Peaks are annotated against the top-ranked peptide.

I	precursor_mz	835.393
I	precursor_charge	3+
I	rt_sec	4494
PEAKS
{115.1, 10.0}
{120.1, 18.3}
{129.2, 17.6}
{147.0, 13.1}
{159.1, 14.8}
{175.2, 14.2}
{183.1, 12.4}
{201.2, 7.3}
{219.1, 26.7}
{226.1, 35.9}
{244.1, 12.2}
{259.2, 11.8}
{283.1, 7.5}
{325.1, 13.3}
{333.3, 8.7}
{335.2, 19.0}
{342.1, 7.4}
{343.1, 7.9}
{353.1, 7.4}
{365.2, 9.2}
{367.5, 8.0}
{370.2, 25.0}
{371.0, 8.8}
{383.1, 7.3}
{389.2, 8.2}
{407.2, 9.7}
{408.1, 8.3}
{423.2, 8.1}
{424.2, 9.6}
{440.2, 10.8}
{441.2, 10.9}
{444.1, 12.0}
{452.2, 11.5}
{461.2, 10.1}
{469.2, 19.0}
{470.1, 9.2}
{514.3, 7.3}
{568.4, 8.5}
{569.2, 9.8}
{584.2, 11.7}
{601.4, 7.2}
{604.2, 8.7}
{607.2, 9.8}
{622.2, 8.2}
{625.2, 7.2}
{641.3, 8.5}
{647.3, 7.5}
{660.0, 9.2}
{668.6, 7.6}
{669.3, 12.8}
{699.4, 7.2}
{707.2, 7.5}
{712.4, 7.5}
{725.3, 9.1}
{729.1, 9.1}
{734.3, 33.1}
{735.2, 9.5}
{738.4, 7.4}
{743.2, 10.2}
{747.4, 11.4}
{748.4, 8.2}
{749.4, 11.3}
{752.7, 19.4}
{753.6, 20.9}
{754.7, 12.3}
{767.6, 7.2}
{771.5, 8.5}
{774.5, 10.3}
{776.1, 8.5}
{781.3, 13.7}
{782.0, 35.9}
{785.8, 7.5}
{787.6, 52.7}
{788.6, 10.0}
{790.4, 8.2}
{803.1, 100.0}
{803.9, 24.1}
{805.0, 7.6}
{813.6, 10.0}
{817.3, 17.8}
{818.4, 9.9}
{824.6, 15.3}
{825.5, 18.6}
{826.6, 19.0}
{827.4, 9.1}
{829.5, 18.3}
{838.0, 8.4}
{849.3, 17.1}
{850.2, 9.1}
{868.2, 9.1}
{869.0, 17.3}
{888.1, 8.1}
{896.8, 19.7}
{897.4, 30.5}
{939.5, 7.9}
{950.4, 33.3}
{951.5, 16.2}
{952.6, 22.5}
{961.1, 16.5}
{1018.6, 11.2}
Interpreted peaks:
m/z 175.2: y1
m/z 333.3: y3
m/z 461.2: y4
m/z 647.3: y6
m/z 734.3: y7
m/z 849.3: y8
m/z 950.4: y9
m/z 625.2: y11++
m/z 781.3: y15++
m/z 897.4: y18++
m/z 961.1: y19++
m/z 1018.6: y20++
m/z 787.6: y23+++
m/z 370.2: b4
m/z 469.2: b5
m/z 584.2: b6
m/z 712.4: b7
m/z 353.1: b4-NH3
m/z 452.2: b5-NH3
m/z 342.1: a4
m/z 441.2: a5
m/z 159.1: immonium W
m/z 371.0: b4 iso1
m/z 735.2: y7 iso1
m/z 850.2: y8 iso1
m/z 951.5: y9 iso1
ID: SGPQVDQGSSGPASLWTDSGEKGTR
Confidence: 99%
PTMs: none
Elemental formula: C103H162N32O41
Monoisotopic mass: 2503.1575 Da
Share of listed intensity explained: 30%
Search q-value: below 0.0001
From protein: Chromosome transmission fidelity protein 18 homolog (Chtf18, Q8BIW9)
Protein positions: 858-882
Species: Mus musculus
Residues whose order the peaks leave open: S1-G2, P3-Q4, G8-S10, G11-S14, L15-W16, G20-E21, G23-T24

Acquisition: organism=Mus musculus. Experimental condition: material: foetal testis; time: embryonic day 16.5; genotype: Spocd1 HA-tagged (Spocd1HA/+); treatment: benzonase; extract: anti-HA immunoprecipitation. Peptides were generated by digestion with trypsin. Acquired on Orbitrap Fusion Lumos with HCD. Fragment tolerance: 0.5 m/z.